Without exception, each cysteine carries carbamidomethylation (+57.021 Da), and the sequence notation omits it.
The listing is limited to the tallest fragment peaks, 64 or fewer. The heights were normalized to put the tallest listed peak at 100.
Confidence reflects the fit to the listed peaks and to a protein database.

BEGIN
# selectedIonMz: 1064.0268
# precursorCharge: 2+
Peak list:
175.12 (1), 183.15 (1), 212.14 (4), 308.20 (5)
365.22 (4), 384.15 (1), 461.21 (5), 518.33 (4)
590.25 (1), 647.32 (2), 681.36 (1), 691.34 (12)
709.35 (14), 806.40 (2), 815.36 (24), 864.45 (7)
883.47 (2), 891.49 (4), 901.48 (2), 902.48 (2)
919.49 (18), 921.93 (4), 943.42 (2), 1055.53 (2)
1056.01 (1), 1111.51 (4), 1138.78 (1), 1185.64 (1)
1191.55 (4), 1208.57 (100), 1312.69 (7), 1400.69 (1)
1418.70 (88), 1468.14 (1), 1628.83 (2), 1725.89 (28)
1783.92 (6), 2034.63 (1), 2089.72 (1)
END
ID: GEGTGPPLPLPPAQPGAEGGGDR
Chance of being right: 99%
Calculated monoisotopic mass: 2126.0392 Da; Precursor error: -0.1 ppm; Cleavages seen: 11 of 22; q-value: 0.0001; Species: Mus musculus; Residues the ladder does not order: G1-G5, P7-L8, P12-A13, P15-A17, G19-D22
Assignments: 1208.57: y13, 1418.70: y15, 1725.89: y18, 815.36: y9, 919.49: b10, 709.35: b8, 691.34: b8-H2O, 1312.69: b14, 461.21: y5, 308.20: internal PPL, 1111.51: y12, 1191.55: y13-NH3, 365.22: internal GPPL, 518.33: internal PPLPL, 891.49: a10, 943.42: y10, 902.48: b10-H2O M+1, 1628.83: y17, 901.48: b10-H2O, 1055.53: parent-NH3^2+, 806.40: b9, 681.36: a8, 590.25: y6, 384.15: b5-H2O, 1400.69: y15-H2O, 175.12: y1

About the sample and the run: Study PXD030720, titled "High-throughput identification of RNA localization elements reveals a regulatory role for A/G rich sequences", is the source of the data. Sample organism: Mus musculus. The sample: material: RNA pull-down eluate from differentiated neuronal cell lysate; extract: desthiobiotinylated RNA affinity purification. Proteins were subjected to digestion with trypsin. MS/MS acquired on Q Exactive HF. The software merged each recognised isotope cluster into one peak at charge 1.